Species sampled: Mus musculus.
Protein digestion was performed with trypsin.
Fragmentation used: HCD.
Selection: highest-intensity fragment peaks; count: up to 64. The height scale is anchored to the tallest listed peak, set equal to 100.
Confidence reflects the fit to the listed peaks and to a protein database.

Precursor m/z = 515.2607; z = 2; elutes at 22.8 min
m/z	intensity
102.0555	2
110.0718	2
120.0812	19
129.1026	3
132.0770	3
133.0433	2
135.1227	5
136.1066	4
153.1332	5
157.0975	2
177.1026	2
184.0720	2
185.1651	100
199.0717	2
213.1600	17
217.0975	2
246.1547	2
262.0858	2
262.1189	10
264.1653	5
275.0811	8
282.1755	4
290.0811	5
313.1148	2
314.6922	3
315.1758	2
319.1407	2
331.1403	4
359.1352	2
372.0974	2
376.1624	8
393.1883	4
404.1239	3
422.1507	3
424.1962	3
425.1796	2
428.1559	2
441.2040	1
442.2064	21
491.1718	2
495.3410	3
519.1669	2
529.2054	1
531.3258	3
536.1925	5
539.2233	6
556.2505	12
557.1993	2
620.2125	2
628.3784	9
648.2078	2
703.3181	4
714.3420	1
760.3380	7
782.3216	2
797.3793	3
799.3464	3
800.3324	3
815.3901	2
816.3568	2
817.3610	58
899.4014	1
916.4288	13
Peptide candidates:
#1 IVGGFNC[Carbamidomethyl]EK[Label:13C(6)] (99%)
Modified residues: carbamidomethylation on C7 and a heavy SILAC label on K9; Molecular formula: C38[13C]6H70N12O14S; Monoisotopic mass: 1028.5056 Da; Error: +1.2 ppm; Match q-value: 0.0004
Matched peaks: 153.1332 is y1, 282.1755 is y2, 442.2064 is y3, 556.2505 is y4, 703.3181 is y5, 760.3380 is y6, 817.3610 is y7, 916.4288 is y8, 213.1600 is b2, 135.1227 is y1-H2O, 136.1066 is y1-NH3, 264.1653 is y2-H2O, 424.1962 is y3-H2O, 425.1796 is y3-NH3, 539.2233 is y4-NH3, 799.3464 is y7-H2O, 800.3324 is y7-NH3, 899.4014 is y8-NH3, 185.1651 is a2, 129.1026 is internal-VG-CO, 157.0975 is internal-VG, 262.0858 is internal-C[Carbamidomethyl]E-CO, 262.1189 is internal-FN, 275.0811 is internal-NC[Carbamidomethyl], 290.0811 is internal-C[Carbamidomethyl]E, 319.1407 is internal-GFN, 376.1624 is internal-GGFN, 404.1239 is internal-NC[Carbamidomethyl]E, 422.1507 is internal-FNC[Carbamidomethyl], 102.0555 is imm(E), 120.0812 is imm(F), 133.0433 is imm(C(cam))